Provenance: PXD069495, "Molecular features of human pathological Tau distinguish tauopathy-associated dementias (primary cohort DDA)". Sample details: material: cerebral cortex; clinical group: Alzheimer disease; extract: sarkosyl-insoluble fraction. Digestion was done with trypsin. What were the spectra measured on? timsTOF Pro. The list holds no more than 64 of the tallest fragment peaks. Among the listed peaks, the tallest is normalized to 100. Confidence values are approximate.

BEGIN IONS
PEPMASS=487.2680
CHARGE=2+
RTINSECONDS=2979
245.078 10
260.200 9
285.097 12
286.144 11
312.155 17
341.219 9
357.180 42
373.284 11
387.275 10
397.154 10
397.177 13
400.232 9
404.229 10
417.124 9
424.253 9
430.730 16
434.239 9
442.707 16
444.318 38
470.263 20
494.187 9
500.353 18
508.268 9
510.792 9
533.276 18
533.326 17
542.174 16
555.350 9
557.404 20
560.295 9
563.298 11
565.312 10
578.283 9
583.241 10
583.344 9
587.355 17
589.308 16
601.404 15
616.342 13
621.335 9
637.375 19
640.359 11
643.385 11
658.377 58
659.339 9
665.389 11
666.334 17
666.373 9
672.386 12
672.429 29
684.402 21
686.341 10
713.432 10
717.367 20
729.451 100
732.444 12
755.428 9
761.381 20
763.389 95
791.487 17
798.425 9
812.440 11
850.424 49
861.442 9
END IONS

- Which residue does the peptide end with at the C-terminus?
  Lysine (K).

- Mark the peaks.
  260.200: y2, 373.284: y3, 444.318: y4, 557.404: y5, 672.429: y6, 729.451: y7, 245.078: b2, 417.124: b4, 583.241: b6-H2O, 357.180: internal-GDIA

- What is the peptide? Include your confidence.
  DEGDIALLK
ID confidence: almost certain

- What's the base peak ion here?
  That peak, m/z 729.451, is y7: the last 7 residues (GDIALLK), charge 1+.

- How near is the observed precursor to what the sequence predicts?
  The error is +8.9 ppm, given a calculated m/z of 487.2637.